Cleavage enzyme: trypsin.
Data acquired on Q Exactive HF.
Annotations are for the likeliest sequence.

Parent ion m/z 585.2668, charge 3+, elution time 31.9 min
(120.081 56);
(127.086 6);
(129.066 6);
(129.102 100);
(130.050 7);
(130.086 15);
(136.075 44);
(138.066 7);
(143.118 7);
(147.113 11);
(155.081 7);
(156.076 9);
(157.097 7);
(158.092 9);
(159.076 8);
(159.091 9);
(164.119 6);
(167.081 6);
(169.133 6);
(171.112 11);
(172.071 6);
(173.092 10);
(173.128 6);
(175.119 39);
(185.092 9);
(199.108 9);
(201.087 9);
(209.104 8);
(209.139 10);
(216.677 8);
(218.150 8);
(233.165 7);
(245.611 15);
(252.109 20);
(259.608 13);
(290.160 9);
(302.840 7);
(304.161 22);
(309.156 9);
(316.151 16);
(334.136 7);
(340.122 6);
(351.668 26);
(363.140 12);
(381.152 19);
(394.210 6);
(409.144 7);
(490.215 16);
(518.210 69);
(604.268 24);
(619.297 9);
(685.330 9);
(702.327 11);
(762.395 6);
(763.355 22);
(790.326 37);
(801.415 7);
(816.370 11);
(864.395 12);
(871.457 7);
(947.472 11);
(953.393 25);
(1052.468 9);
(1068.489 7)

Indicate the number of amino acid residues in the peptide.
Peptide length = 15 residues.

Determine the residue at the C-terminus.
Arginine, symbol R.

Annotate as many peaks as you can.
{"136.075": "immonium Y", "143.118": "int(AV-CO)", "158.092": "y1-NH3", "171.112": "int(AV)", "172.071": "int(GN)", "175.119": "y1", "252.109": "b2", "259.608": "b4++", "304.161": "y2", "316.151": "b5++", "351.668": "b6++", "363.140": "b3-H2O", "381.152": "b3", "490.215": "a4", "518.210": "b4", "604.268": "y5", "702.327": "b6", "790.326": "y7", "953.393": "y8", "1052.468": "y9"}

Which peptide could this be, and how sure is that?
HNEHIAVYGEGNEER, probability 99%

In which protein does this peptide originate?
Glutamine synthetase (Aud_007056, A0A8E0QTK3, Aspergillus udagawae), residues 282 to 296; it is shared, with other genes numbering 5.